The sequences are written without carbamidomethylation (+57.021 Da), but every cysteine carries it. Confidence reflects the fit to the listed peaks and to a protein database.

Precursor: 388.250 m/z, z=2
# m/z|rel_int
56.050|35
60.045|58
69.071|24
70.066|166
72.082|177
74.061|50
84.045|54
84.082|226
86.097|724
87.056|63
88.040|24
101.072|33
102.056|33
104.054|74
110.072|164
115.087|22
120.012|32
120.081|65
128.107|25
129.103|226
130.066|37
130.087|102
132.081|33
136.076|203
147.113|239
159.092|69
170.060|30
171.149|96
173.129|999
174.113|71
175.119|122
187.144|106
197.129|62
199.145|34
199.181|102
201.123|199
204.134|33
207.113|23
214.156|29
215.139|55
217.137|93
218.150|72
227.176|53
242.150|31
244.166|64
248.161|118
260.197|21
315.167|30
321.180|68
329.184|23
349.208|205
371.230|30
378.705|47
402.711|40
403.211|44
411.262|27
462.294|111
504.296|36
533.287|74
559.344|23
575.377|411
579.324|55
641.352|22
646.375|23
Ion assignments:
y1+ +K 147.11
y2+ +T 248.16
y3+ +T 349.21
y4+ +I 462.29
y5+ +I 575.38
b2+ +SI 201.12
y1-H2O+ 129.10
y1-NH3+ 130.09
a1+ 60.05
a2+ 173.13
int. IT-CO 187.14
int. IT-H2O 197.13
int. II-CO 199.18
int. IT 215.14
int. II 227.18
immonium T 74.06
immonium K-NH3 84.08
immonium L/I 86.10
Match: SIIITTK
Assignment confidence: 95%
Other possibilities: nothing close
Modified residues: none | Molecular formula: C35H66N8O11 | Calculated monoisotopic mass: 774.4851 Da | Share of listed intensity explained: 61% | Bonds covered: 5 of 6 | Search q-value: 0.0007 | Measured neutral mass: 774.485 Da | Stretches of unproven order: S1-I2

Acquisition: The sample analysed here came from Saccharomyces cerevisiae. Recorded for this sample: treatment: anti-FLAG pull-down (bait Xrn1-FLAG); extract: SDS-PAGE in-gel tryptic digest. Peptides were produced with trypsin as the protease. The fragmentation method was HCD, and the measurements were made on Q Exactive.